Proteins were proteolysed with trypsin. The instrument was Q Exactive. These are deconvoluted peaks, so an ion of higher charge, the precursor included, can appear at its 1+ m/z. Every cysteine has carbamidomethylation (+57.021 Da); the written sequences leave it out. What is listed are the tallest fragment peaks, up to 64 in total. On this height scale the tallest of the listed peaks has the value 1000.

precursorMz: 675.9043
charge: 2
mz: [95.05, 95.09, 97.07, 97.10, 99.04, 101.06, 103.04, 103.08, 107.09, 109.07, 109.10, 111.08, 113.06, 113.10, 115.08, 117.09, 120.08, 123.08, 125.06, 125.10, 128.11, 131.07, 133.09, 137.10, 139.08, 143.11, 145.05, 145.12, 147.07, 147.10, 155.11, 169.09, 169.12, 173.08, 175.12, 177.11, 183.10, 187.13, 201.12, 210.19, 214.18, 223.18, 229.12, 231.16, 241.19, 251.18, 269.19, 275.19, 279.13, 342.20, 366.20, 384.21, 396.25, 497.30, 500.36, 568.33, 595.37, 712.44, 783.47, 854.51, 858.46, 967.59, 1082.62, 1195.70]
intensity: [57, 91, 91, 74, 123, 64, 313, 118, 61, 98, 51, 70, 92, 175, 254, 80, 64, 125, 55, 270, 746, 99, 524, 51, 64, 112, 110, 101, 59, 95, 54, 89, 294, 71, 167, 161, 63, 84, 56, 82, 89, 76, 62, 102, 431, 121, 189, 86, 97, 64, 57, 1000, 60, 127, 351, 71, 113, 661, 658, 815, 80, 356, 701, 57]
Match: (ac)-LLDLAAPDIIVR
P(correct): 80%
Runners-up: something unlisted (confidence 20%)
Peak labels: 128.11 is a1+ | 175.12 is y1+ | 201.12 is internal LD-CO | 229.12 is internal LD | 241.19 is a2+ | 251.18 is b2-H2O+ | 269.19 is b2+ | 342.20 is internal LDL | 366.20 is b3-H2O+ | 384.21 is b3+ | 497.30 is b4+ | 500.36 is y4+ | 568.33 is b5+ | 712.44 is y6+ | 783.47 is y7+ | 854.51 is y8+ | 967.59 is y9+ | 1082.62 is y10+ | 1195.70 is y11+